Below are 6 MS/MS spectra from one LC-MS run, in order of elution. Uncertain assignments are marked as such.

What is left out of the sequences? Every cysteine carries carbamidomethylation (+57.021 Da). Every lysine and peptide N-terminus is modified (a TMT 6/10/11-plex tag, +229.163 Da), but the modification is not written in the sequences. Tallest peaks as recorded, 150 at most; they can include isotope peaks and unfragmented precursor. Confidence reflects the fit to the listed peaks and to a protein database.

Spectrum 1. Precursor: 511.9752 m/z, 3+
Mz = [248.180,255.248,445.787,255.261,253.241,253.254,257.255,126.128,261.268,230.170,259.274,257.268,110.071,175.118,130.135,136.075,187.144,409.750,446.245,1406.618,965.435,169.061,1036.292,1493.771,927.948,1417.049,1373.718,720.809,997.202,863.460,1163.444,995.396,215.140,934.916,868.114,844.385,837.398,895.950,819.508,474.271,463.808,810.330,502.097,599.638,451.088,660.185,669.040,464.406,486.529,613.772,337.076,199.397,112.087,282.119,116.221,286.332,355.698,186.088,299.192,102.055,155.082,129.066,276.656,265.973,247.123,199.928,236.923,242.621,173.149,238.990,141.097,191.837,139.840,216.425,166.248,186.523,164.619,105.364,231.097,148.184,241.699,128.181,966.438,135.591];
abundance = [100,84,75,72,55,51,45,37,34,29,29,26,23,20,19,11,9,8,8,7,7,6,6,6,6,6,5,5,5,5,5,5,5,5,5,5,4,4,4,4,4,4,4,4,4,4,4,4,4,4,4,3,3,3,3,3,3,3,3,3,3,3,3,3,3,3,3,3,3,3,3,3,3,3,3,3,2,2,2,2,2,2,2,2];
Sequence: unidentified

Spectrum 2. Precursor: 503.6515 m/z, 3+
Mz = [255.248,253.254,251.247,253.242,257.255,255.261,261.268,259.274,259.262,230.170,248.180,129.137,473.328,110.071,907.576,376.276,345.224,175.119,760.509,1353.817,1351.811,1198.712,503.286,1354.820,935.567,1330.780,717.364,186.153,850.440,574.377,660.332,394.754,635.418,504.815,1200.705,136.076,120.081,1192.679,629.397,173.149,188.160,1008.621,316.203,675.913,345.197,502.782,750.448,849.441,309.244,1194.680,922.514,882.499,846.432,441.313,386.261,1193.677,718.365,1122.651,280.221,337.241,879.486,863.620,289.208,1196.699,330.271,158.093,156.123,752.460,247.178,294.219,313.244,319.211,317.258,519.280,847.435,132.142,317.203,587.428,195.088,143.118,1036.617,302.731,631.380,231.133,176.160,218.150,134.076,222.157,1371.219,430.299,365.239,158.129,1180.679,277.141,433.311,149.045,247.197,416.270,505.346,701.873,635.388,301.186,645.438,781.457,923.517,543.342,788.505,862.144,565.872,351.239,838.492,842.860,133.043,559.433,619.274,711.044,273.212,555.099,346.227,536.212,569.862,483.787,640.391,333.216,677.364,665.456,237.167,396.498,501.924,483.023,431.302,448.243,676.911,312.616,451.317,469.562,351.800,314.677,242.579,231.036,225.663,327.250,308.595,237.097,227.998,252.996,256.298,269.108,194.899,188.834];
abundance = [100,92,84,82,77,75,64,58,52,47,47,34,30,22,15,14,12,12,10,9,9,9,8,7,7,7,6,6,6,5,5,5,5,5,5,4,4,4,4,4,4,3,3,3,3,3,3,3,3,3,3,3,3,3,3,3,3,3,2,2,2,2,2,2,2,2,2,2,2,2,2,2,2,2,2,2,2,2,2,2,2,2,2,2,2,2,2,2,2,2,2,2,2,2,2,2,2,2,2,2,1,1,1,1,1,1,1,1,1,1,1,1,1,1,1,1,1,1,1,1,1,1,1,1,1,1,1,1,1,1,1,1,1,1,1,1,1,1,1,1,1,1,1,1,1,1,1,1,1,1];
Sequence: KNSFTPK (prob. 60%)
Assigned peaks: y1 +K = 376.276 | y2 +P = 473.328 | y2++ = 237.167 | y3 +T = 574.377 | y6 +NSF = 922.514 | b1 +K = 587.428 | b1++ = 294.219 | b2++ +N = 351.239 | b3 +S = 788.505 | b3++ = 394.754 | b4 +F = 935.567 | b5 +T = 1036.617 | a1 = 559.433 | a3 = 760.509 | a4 = 907.576 | a5 = 1008.621 | imm F = 120.081 | intact tag = 230.170 | tag reporter = 129.137 | y6 iso1 = 923.517

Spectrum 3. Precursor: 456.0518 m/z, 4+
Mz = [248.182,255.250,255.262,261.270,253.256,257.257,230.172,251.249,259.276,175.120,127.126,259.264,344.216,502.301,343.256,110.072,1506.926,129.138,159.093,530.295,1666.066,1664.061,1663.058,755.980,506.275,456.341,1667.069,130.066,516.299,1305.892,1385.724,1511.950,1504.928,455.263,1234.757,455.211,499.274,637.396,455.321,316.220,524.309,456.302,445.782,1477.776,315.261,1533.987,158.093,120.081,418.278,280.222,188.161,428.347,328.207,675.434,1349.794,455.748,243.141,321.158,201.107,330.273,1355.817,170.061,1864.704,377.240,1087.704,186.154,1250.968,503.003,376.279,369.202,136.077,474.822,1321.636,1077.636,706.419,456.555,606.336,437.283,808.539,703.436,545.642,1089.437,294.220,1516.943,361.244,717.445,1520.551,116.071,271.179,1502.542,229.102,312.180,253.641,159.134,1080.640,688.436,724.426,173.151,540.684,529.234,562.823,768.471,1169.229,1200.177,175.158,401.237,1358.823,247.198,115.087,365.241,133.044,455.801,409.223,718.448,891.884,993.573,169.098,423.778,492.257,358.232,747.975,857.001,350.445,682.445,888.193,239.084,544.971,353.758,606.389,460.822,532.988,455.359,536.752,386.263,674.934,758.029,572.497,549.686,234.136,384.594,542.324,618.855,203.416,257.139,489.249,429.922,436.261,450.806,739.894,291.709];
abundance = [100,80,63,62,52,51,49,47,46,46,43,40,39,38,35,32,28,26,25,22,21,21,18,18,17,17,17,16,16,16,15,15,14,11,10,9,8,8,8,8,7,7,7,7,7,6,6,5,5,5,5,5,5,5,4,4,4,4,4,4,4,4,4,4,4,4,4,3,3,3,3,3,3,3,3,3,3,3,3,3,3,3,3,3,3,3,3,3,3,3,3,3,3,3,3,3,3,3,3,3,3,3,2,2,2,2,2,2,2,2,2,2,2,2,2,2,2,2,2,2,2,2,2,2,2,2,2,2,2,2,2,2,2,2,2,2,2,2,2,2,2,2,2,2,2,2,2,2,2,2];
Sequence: KFTLKPMIR (prob. 90%)
Modified residues: only the fixed ones | Backbone bonds with an ion: 6 of 8 | From protein: GPR158/179 extracellular domain-containing protein (MGAL_10B008143, A0A8B6F1F9)
Assigned peaks: y1 +R = 175.120 | y4 +PMI = 516.299 | y5++ +K = 437.283 | y8 +FTL = 1234.757 | b1++ +K = 294.220 | b3++ +FT = 418.278 | b4++ +L = 474.822 | b5 +K = 1305.892 | b7 +PM = 1533.987 | y1-NH3 = 158.093 | y2-NH3 = 271.179 | y3-H2O = 401.237 | y4-NH3 = 499.274 | imm F = 120.081 | intact tag = 230.172 | tag reporter = 127.126 | tag reporter = 129.138

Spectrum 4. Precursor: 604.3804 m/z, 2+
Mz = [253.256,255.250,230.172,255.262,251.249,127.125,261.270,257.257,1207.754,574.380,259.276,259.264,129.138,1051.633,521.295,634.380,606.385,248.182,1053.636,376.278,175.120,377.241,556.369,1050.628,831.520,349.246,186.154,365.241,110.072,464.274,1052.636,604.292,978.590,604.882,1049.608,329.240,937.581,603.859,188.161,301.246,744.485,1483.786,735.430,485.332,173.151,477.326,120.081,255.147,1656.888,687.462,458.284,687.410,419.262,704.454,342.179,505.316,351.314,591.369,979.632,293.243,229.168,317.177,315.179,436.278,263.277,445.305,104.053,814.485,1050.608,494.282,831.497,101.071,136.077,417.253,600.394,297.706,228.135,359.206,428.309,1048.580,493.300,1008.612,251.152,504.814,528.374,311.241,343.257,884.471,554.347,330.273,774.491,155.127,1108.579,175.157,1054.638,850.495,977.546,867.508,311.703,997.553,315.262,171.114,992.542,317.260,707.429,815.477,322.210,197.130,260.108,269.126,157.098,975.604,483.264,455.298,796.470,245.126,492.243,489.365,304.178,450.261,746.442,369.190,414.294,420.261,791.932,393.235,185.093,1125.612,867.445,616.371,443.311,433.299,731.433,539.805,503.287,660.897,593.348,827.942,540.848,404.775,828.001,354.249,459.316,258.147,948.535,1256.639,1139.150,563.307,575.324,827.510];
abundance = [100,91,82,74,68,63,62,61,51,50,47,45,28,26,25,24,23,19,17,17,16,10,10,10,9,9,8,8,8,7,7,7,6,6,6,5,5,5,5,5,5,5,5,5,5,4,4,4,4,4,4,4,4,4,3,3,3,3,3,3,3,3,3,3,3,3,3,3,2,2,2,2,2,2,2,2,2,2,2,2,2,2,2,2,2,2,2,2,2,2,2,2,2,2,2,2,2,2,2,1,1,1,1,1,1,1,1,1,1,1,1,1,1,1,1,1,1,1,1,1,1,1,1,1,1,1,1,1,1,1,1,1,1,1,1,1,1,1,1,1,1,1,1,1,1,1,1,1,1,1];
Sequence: FSGLPTK (prob. 85%)
Modified residues: only the fixed ones | Backbone bonds with an ion: 6 of 6 | From protein: Metaxin (MGAL_10B080881, A0A8B6C5T7)
Assigned peaks: y1 +K = 376.278 | y2 +T = 477.326 | y3 +P = 574.380 | y4 +L = 687.462 | y5 +G = 744.485 | y6 +S = 831.520 | b1 +F = 377.241 | b2 +S = 464.274 | b3 +G = 521.295 | b4 +L = 634.380 | b5 +P = 731.433 | y2-H2O = 459.316 | y3-H2O = 556.369 | y6-NH3 = 814.485 | b3-H2O = 503.287 | b4-H2O = 616.371 | a1 = 349.246 | a2 = 436.278 | a3 = 493.300 | a4 = 606.385 | parent = 1207.754 | imm F = 120.081 | intact tag = 230.172 | tag reporter = 127.125 | tag reporter = 129.138

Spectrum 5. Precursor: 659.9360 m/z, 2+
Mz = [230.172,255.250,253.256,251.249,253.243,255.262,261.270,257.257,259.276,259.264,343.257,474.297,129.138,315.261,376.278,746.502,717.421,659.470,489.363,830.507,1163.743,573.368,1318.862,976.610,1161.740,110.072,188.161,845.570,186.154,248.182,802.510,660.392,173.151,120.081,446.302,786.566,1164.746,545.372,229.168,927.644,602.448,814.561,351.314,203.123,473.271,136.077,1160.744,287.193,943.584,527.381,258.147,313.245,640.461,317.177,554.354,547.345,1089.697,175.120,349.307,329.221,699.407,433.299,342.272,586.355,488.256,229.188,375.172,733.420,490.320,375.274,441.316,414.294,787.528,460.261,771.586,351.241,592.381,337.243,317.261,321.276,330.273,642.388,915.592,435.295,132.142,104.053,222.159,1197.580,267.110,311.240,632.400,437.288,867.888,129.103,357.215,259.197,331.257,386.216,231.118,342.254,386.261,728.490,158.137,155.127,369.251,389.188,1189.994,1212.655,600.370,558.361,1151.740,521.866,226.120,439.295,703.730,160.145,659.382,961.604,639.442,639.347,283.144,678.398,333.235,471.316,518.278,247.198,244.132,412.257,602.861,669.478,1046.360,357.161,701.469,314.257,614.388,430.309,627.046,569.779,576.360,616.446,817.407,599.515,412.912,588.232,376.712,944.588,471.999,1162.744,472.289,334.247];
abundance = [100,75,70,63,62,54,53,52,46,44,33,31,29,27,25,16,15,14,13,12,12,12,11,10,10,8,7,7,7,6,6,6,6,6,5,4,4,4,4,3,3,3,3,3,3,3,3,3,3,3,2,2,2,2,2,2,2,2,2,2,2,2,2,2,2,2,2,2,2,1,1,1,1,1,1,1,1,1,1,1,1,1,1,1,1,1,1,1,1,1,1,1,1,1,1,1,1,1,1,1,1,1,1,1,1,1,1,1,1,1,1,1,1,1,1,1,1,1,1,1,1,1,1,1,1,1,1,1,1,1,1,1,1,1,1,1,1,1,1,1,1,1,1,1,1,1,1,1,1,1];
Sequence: IMVSGLIK (prob. 80%)
Assigned peaks: y1 +K = 376.278 | y2 +I = 489.363 | y3 +L = 602.448 | y5 +SG = 746.502 | y6 +V = 845.570 | y7 +M = 976.610 | b1 +I = 343.257 | b2 +M = 474.297 | b3 +V = 573.368 | b5 +SG = 717.421 | b6 +L = 830.507 | b7 +I = 943.584 | y5-H2O = 728.490 | b4-H2O = 642.388 | b5-H2O = 699.407 | a1 = 315.261 | a2 = 446.302 | a3 = 545.372 | a6 = 802.510 | a7 = 915.592 | parent = 1318.862 | VSG-H2O internal = 226.120 | VSG internal = 244.132 | SGL internal = 258.147 | VSGL internal = 357.215 | MVSG internal = 375.172 | imm M = 104.053 | intact tag = 230.172 | tag reporter = 129.138 | b7 iso1 = 944.588
Looks chimeric with: GWLWGGGK (2+, m/z 659.89): y2 = 433.299 | b2 = 473.271 | y3 = 490.320 | y4 = 547.345 | b3 = 586.355 | y5 = 733.420

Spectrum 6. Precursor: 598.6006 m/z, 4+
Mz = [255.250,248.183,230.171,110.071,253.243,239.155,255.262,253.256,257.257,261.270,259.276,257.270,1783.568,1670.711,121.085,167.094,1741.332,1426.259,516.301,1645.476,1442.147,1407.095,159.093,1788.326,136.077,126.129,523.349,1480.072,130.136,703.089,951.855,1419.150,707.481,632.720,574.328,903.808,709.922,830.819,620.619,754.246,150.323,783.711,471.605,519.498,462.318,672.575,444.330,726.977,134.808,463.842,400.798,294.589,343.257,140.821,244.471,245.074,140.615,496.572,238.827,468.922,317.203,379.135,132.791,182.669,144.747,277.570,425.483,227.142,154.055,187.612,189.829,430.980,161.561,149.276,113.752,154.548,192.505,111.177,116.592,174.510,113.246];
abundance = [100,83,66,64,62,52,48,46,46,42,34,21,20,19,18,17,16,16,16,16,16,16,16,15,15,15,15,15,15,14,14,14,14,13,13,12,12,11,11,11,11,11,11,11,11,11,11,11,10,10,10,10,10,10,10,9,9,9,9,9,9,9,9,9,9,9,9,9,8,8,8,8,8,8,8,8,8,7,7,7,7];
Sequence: no peptide assigned

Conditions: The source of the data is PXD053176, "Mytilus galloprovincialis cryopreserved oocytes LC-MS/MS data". The sample is from Mytilus galloprovincialis. Experimental condition: material: oocytes; multiplexed conditions: seawater control, DMSO 1.5 M, ethylene glycol 1.5 M, each cryoprotectant with flash freezing or monitored slow freezing; fraction: 8. The peptides come from proteins digested with trypsin. Measured on LTQ Orbitrap Elite.